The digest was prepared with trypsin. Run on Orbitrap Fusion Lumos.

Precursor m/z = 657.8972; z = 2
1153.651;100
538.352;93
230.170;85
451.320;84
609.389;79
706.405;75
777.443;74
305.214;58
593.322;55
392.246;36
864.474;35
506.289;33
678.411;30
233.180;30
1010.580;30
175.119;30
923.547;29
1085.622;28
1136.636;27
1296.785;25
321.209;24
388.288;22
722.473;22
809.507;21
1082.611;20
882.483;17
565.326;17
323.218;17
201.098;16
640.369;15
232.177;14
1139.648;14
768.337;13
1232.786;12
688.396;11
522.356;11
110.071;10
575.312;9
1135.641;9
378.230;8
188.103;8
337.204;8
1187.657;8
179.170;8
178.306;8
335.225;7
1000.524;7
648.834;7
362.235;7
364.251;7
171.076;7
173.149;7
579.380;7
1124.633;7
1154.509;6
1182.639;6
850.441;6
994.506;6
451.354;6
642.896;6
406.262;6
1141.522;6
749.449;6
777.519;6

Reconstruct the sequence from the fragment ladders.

The precursor ion at m/z 657.8972 carries charge 2+, so its neutral mass is 1313.780 Da.

y series, C-terminal residue first, counted from water plus a proton (19.018):
y1 451.320: +432.302 = K(+304.21)
y2 538.352: +87.032 = S
y3 609.389: +71.037 = A
y4 722.473: +113.084 = L/I
y5 809.507: +87.034 = S
y6 923.547: +114.040 = N
Subtract the last y ion from the whole peptide (MH+): 391.24 = S with the terminal +304.21

b series read N-terminus first; origin at a proton (1.007):
b1 392.246: +391.239 = S with the terminal +304.21
b2 506.289: +114.043 = N
b3 593.322: +87.033 = S
b4 706.405: +113.083 = L/I
b5 777.443: +71.038 = A
b6 864.474: +87.031 = S
Last b ion to MH+ minus water: 432.30 = K(+304.21)

This spectrum was matched to (tmtpro)-SNSLASK(tmtpro), which has a computed mass of 1313.780 Da. The steps do not tell L from I, so the letters chosen there are not shown by the ladders.

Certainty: 99%
Annotation: intact tag = 305.214, a1+ = 364.251, b1+ = 392.246, y1+ = 451.320, b2+ = 506.289, y2+ = 538.352, a3+ = 565.326, b3-H2O+ = 575.312, b3+ = 593.322, y3+ = 609.389, a4+ = 678.411, b4-H2O+ = 688.396, b4+ = 706.405, y4+ = 722.473, a5+ = 749.449, b5+ = 777.443, y5+ = 809.507, b6+ = 864.474, y6+ = 923.547